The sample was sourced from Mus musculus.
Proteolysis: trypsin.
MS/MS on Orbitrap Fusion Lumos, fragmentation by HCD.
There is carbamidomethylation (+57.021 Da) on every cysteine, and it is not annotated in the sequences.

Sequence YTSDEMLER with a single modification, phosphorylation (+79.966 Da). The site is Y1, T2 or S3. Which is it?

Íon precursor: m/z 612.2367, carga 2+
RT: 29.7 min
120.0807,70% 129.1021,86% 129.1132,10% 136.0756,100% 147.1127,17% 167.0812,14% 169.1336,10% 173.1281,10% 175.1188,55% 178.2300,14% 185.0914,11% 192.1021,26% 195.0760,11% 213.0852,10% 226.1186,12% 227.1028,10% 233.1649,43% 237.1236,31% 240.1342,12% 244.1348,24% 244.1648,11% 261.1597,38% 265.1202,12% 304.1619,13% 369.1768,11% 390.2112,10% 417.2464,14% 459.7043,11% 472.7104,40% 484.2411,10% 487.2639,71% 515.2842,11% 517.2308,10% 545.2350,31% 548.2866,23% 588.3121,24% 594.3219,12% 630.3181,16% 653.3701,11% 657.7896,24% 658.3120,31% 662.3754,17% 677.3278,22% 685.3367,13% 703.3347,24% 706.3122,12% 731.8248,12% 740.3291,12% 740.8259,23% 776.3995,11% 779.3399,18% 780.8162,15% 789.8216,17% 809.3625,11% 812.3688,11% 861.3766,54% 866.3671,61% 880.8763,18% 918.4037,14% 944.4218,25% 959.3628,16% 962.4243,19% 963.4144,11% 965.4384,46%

Ion evidence (b2 at 265.1202 and y7 at 959.3628) fits S3, not T2. S3, not Y1, is consistent with b2 at 265.1202 and y7 at 959.3628. Site = S3; peptide = YTS[Phospho]DEMLER.

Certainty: confident
Labelled peaks: y1 (175.1188), y2 (304.1619), y3 (417.2464), y4 (548.2866), y5 (677.3278), y7 (959.3628), b2 (265.1202), y7-H3PO4 (861.3766), y8-H3PO4 (962.4243), a2 (237.1236), immonium R (129.1132), immonium Y (136.0756)